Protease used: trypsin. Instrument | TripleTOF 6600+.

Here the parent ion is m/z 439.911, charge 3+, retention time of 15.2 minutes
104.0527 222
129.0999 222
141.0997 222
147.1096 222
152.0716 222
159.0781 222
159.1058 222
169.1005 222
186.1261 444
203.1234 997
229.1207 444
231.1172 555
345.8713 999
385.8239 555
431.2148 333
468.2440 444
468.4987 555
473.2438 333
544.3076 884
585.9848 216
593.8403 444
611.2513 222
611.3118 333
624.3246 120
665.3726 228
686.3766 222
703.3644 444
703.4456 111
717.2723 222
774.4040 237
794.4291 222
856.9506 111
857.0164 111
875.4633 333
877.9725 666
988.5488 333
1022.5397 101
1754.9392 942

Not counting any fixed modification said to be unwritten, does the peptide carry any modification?
Modifications to report: none.

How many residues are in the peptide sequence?
A total of 12 residues.

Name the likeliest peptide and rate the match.
#1 MVVLTADGVERK: 0.99

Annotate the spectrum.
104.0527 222 Imm-M
129.0999 222 y1-H2O
141.0997 222 ?
147.1096 222 ?
152.0716 222 ?
159.0781 222 ?
159.1058 222 ?
169.1005 222 ?
186.1261 444 ?
203.1234 997 a2
229.1207 444 ?
231.1172 555 b2
345.8713 999 ?
385.8239 555 ?
431.2148 333 ?
468.2440 444 ?
468.4987 555 ?
473.2438 333 ?
544.3076 884 b5
585.9848 216 ?
593.8403 444 y11++
611.2513 222 ?
611.3118 333 ?
624.3246 120 ?
665.3726 228 ?
686.3766 222 ?
703.3644 444 y6
703.4456 111 ?
717.2723 222 ?
774.4040 237 y7
794.4291 222 ?
856.9506 111 ?
857.0164 111 ?
875.4633 333 y8
877.9725 666 ?
988.5488 333 y9
1022.5397 101 ?
1754.9392 942 ?

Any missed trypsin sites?
1, C-terminal to R11.

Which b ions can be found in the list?
b2 and b5.